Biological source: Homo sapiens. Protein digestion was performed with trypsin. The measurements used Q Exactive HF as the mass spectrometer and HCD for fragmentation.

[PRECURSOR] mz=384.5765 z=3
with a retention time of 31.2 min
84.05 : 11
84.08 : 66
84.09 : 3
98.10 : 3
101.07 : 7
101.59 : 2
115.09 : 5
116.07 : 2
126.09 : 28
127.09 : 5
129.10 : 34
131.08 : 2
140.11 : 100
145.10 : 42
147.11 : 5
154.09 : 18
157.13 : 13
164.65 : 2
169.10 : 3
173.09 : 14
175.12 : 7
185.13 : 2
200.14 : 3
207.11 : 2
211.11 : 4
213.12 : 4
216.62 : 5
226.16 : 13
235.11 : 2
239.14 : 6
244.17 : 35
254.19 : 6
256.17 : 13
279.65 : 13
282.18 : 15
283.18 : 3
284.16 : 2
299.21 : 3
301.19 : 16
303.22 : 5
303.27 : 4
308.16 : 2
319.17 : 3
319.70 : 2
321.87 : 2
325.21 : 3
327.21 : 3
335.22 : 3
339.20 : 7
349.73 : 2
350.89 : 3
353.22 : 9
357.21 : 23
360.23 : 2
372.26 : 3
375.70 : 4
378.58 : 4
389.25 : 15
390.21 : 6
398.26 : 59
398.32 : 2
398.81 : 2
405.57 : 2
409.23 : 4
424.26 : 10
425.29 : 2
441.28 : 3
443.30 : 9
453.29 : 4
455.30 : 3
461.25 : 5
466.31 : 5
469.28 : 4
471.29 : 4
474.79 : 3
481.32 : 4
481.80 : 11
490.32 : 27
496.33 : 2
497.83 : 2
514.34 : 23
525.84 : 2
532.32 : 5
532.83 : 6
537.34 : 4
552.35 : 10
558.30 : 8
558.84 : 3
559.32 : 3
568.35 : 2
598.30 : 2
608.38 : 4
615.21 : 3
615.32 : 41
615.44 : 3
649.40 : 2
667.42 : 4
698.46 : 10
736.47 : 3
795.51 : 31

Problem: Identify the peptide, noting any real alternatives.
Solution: TAK[+56.0262]PK[+56.0262]AAKPK (probable)

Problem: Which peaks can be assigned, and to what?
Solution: 84.08 Imm-K-NH3 | 129.10 y1-H2O | 145.10 a2 | 147.11 y1 | 173.09 b2 | 226.16 y2-H2O | 244.17 y2 | 319.70 b5++ | 327.21 internal K[+56.0262]AA | 339.20 b3-H2O | 349.73 y6++ | 350.89 y9+++ | 353.22 internal AK[+56.0262]P | 357.21 b3 | 372.26 y3 | 378.58 precursor-H2O+++ | 398.26 y7++ | 424.26 internal PK[+56.0262]AA | 425.29 y4-H2O | 443.30 y4 | 455.30 internal K[+56.0262]AAK | 466.31 internal K[+56.0262]PK[+56.0262] | 481.80 y8-NH3++ | 490.32 y8++ | 514.34 y5 | 525.84 y9++ | 537.34 internal AK[+56.0262]PK[+56.0262] | 552.35 internal PK[+56.0262]AAK | 649.40 internal PK[+56.0262]AAKP | 698.46 y6 | 795.51 y7